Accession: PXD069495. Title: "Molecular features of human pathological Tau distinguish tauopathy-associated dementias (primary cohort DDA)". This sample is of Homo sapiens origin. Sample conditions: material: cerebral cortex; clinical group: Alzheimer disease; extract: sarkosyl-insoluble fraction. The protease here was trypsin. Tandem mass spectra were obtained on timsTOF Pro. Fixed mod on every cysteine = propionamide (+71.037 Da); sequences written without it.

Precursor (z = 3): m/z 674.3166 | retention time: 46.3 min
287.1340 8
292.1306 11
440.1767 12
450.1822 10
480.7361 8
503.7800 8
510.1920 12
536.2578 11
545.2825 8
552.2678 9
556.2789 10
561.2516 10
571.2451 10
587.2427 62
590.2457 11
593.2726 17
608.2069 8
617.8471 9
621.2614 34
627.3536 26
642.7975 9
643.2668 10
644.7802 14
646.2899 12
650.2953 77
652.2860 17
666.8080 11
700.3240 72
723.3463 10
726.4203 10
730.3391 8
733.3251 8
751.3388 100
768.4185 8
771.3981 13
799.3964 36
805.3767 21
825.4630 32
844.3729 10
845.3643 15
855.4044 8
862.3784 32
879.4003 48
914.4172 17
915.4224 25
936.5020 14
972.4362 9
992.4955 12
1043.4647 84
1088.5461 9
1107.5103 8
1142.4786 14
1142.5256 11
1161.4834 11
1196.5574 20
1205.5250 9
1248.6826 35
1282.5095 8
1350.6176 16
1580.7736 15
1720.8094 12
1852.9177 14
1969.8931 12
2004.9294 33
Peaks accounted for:
y5+	536.2578
y6+ +G	593.2726
y7+ +G	650.2953
y8+ +T	751.3388
y9+ +Q	879.4003
y11+ +EV	1107.5103
b4+	440.1767
b5+ +F	587.2427
b6+ +L	700.3240
b7+ +V	799.3964
b8+ +D	914.4172
b9+ +E	1043.4647
b10+ +V	1142.5256
y8-H2O+	733.3251
y9-NH3+	862.3784
y10-H2O++	480.7361
y12-NH3+	1205.5250
a7+	771.3981
int QTG	287.1340
int GCAF	450.1822
Proposed peptide: HGCAFLVDEVQTGGGCTGK, near certain
Modifications: only the fixed ones; Explained intensity: 51%; Bonds covered: 11 of 18; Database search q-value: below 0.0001; Organism: Homo sapiens; Observed mass: 2019.928 Da